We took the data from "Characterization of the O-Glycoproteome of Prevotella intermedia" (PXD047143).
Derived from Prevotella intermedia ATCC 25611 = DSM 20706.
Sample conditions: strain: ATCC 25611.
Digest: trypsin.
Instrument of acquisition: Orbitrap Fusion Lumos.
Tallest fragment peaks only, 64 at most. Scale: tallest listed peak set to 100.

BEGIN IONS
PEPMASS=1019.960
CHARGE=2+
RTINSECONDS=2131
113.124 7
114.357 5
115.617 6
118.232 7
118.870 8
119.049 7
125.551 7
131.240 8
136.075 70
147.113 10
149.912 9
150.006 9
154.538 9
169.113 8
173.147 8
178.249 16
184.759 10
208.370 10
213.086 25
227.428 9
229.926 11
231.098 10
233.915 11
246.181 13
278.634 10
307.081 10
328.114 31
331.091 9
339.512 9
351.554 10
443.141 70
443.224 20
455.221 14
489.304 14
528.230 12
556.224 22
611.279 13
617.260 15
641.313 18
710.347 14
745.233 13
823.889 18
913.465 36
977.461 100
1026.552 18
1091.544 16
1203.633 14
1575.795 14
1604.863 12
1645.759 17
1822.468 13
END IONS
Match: ETYPDDDLLPEM(ox)DKDVK - 90%
Chemical formula: C87H135N19O35S | Intensity explained: 54% | Backbone bonds with an ion: 7 of 16 | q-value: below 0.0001 | Stretches of unproven order: E1-T2, P4-D7, P10-D13, K14-D15
Fragment matches: 136.075 = Imm-Y; 147.113 = y1; 213.086 = b2-H2O; 231.098 = b2; 246.181 = y2; 328.114 = internal PDD; 443.141 = internal PDDD; 489.304 = y4; 556.224 = internal PDDDL; 617.260 = internal PEM(ox)DK; 913.465 = y8-CH4SO; 977.461 = y8; 1026.552 = y9-CH4SO; 1203.633 = y10; 1645.759 = y14